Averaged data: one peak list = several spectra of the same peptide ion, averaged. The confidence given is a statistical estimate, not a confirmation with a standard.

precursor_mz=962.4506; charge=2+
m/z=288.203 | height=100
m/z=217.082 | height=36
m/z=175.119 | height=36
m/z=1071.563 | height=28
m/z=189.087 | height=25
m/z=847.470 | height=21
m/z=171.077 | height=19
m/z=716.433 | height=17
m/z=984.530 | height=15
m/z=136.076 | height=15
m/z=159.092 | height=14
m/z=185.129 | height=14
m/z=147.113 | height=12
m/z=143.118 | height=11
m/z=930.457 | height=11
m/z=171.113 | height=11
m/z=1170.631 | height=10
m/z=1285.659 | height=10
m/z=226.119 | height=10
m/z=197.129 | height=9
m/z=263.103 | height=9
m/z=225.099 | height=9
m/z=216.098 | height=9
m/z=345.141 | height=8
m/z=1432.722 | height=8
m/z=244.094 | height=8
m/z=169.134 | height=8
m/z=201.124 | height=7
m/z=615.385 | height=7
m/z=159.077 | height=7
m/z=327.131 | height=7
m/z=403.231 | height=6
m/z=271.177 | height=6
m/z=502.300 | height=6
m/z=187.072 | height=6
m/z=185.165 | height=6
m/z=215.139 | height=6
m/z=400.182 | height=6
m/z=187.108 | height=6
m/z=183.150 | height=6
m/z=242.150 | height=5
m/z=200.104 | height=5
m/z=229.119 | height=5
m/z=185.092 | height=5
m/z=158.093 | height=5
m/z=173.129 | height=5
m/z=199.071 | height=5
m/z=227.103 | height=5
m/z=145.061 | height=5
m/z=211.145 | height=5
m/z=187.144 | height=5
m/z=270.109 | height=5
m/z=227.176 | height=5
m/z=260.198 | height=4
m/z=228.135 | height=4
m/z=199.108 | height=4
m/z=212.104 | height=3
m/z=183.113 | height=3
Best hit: TDAGM[Oxidation]FDVSHMTIVDLR (0.99)
PTMs: oxidation on M5; Elemental formula: C81H130N22O28S2; Calculated mass: 1922.8866 Da; Share of listed intensity explained: 70%; Bonds covered: 14 of 16; Protein: Aminomethyltransferase (gcvT, P27248); Residues whose order the peaks leave open: T1-D2, A3-G4
Explained peaks: 288.203 is y2, 217.082 is b2, 175.119 is y1, 1071.563 is y9, 189.087 is a2, 847.470 is y7, 716.433 is y6, 984.530 is y8, 930.457 is prec-CH4SO 2+, 1170.631 is y10, 1285.659 is y11, 197.129 is internal TI-H2O, 263.103 is internal FD, 225.099 is internal SH, 345.141 is b4, 1432.722 is y12, 244.094 is internal DAG, 201.124 is internal DL-CO, 615.385 is y5, 159.077 is internal DA-CO, 327.131 is b4-H2O, 403.231 is y3, 271.177 is y2-NH3, 502.300 is y4, 187.072 is internal DA, 215.139 is internal TI, 187.108 is internal VS, 229.119 is internal DL, 158.093 is y1-NH3, 199.071 is b2-H2O, 187.144 is internal TI-CO, 270.109 is b3-H2O

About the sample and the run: Derived from Escherichia coli. The technique used to fragment the peptides was HCD.